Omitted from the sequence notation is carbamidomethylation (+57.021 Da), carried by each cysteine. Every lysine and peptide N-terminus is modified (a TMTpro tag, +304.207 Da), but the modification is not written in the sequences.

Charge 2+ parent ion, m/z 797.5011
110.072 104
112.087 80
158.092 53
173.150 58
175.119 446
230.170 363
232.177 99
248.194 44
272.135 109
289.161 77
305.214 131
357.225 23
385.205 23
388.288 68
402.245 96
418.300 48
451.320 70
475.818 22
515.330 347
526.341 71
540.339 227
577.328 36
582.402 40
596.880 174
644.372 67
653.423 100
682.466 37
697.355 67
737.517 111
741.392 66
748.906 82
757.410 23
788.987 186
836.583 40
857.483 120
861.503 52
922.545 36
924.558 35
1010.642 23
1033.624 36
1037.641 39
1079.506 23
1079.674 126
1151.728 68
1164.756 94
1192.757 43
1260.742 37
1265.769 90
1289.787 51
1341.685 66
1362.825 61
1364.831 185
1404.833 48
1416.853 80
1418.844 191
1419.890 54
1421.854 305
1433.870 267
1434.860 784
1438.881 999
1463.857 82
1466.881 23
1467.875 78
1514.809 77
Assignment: KVNEILNR (almost certain, 99%)
Mods: only the fixed ones
Chemical formula: C58[13C]14H126N16[15N]4O19
Calculated monoisotopic mass: 1592.9859 Da
Error: +1.1 ppm
Explained intensity: 35%
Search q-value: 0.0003
From protein: Coiled-coil domain-containing protein 25 (CCDC25, Q86WR0)
Position in protein: 125-132
Protein's organism: Homo sapiens
Observed mass: 1592.988 Da
Peaks accounted for:
175.119 → y1 +R
289.161 → y2 +N
402.245 → y3 +L
515.330 → y4 +I
644.372 → y5 +E
857.483 → y7 +VN
737.517 → b1 +K
836.583 → b2 +V
1079.674 → b4 +NE
540.339 → b4^2
1192.757 → b5 +I
596.880 → b5^2
653.423 → b6^2 +L
1419.890 → b7 +N
158.092 → y1-NH3
272.135 → y2-NH3
741.392 → y6-NH3
1164.756 → a5
788.987 → p-NH3^2
112.087 → imm(R-NH3)
305.214 → intact tag

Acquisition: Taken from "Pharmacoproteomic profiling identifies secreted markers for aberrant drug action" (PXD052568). The sample was prepared from Homo sapiens. Sample details: strain: HepaRG. The digesting enzyme was trypsin.